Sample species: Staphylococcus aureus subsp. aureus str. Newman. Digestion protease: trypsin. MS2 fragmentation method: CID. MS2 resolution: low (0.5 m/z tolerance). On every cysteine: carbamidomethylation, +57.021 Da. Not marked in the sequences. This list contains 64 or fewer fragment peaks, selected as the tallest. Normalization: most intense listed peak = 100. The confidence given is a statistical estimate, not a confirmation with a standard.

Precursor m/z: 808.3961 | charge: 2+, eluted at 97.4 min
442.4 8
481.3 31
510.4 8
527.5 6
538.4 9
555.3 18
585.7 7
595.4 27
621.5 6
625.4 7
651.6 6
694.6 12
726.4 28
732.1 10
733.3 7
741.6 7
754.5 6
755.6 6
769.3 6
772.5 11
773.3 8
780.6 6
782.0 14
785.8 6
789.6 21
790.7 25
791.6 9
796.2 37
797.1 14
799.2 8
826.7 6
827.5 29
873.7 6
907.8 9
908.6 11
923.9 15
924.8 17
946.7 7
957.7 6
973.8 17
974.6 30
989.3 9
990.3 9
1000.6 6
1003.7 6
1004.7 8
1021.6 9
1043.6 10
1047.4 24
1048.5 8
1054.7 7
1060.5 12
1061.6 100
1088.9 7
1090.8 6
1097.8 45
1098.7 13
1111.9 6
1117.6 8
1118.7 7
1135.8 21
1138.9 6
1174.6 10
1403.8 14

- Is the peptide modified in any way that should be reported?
  Yes. Mods: a heavy SILAC label on K14.

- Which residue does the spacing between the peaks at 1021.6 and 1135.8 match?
  Gap 114.2: asparagine (N), residue mass 114.0.

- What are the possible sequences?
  {"VLDNISFTMNPNDK[+8.0142]": "near certain"}

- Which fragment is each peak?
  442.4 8 b4
481.3 31 y4
510.4 8 ?
527.5 6 a5
538.4 9 b5-NH3
555.3 18 b5
585.7 7 ?
595.4 27 y5
621.5 6 ?
625.4 7 b6-NH3
651.6 6 ?
694.6 12 ?
726.4 28 y6
732.1 10 ?
733.3 7 ?
741.6 7 ?
754.5 6 ?
755.6 6 ?
769.3 6 ?
772.5 11 b7-NH3
773.3 8 ?
780.6 6 ?
782.0 14 ?
785.8 6 ?
789.6 21 b7
790.7 25 ?
791.6 9 ?
796.2 37 ?
797.1 14 ?
799.2 8 ?
826.7 6 ?
827.5 29 y7
873.7 6 b8-NH3
907.8 9 ?
908.6 11 ?
923.9 15 ?
924.8 17 ?
946.7 7 ?
957.7 6 ?
973.8 17 ?
974.6 30 y8
989.3 9 ?
990.3 9 ?
1000.6 6 ?
1003.7 6 b9-H2O
1004.7 8 b9-NH3
1021.6 9 b9
1043.6 10 y9-H2O
1047.4 24 ?
1048.5 8 ?
1054.7 7 ?
1060.5 12 ?
1061.6 100 y9
1088.9 7 ?
1090.8 6 ?
1097.8 45 ?
1098.7 13 ?
1111.9 6 ?
1117.6 8 b10-H2O
1118.7 7 ?
1135.8 21 b10
1138.9 6 ?
1174.6 10 y10
1403.8 14 y12